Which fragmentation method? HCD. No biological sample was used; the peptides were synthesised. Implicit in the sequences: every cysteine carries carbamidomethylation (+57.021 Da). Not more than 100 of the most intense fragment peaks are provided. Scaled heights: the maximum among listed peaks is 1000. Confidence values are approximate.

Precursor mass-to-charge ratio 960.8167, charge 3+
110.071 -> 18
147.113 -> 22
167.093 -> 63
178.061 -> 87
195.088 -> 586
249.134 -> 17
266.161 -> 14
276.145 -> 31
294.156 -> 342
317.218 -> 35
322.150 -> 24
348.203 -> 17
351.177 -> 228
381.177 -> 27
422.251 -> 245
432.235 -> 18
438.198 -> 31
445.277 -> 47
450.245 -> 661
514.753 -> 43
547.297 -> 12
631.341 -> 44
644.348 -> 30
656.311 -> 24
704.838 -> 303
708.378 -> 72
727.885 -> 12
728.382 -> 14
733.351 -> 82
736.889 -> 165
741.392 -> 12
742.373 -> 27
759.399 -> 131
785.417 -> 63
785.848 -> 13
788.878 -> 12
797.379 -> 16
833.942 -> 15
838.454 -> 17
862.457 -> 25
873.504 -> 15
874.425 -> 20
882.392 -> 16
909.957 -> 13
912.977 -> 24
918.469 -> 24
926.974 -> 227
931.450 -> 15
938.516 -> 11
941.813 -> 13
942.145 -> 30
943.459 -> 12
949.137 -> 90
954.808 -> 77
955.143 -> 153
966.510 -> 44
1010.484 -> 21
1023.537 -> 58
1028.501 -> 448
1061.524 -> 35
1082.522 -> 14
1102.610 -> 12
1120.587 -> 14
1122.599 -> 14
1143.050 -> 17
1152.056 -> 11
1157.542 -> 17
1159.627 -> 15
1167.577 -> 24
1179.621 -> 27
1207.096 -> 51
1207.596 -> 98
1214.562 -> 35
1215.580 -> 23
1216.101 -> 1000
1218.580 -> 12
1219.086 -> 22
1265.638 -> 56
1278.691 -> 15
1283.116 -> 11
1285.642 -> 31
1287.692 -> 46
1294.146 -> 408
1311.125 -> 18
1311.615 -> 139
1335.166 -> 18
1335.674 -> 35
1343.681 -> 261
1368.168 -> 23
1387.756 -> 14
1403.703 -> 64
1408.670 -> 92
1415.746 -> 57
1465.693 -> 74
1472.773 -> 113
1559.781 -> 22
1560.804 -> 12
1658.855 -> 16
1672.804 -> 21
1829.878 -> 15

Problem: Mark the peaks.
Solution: immonium H at 110.071, y1 at 147.113, a2 at 167.093, b2 at 195.088, a3 at 266.161, b3-H2O at 276.145, b3 at 294.156, y3 at 317.218, b4 at 351.177, int(PPGE) at 381.177, a5 at 422.251, b5-H2O at 432.235, int(PGEPG) at 438.198, y4 at 445.277, b5 at 450.245, y10(2+) at 514.753, b6 at 547.297, y6 at 631.341, b14(2+) at 644.348, y13(2+) at 656.311, y14(2+) at 704.838, b15(2+) at 708.378, b16-H2O(2+) at 727.885, b16-NH3(2+) at 728.382, y15(2+) at 733.351, b16(2+) at 736.889, y7-H2O at 741.392, y7-NH3 at 742.373, y7 at 759.399, b17(2+) at 785.417, y16(2+) at 797.379, b18(2+) at 833.942, b19(2+) at 862.457, b9 at 873.504, y8 at 874.425, b20-NH3(2+) at 918.469, b20(2+) at 926.974, y9 at 931.450, y29(3+) at 941.813, y29(3+)+i at 942.145, prec-H2O(3+) at 954.808, prec-NH3(3+) at 955.143, y10-H2O at 1010.484, y10 at 1028.501, b23(2+) at 1061.524, y22(2+) at 1082.522, b12 at 1102.610, y11 at 1157.542, b13 at 1159.627, y24(2+) at 1167.577, y25-H2O(2+) at 1207.096, y25-NH3(2+) at 1207.596, y12 at 1214.562, y25(2+) at 1216.101, b26(2+) at 1218.580, b26(2+)+i at 1219.086, y26(2+) at 1265.638, y27-NH3(2+) at 1285.642, b14 at 1287.692, y27(2+) at 1294.146, b28(2+) at 1311.125, y13 at 1311.615, y28-NH3(2+) at 1335.166, y28-NH3(2+)+i at 1335.674, y28(2+) at 1343.681, a15 at 1387.756, y29-NH3(2+) at 1403.703, y14 at 1408.670, b15 at 1415.746, y15 at 1465.693, b16 at 1472.773

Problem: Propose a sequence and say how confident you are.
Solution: GHVGVPGLRGATGQQGPPGEPGDQGEQGLK
Certainty: almost certain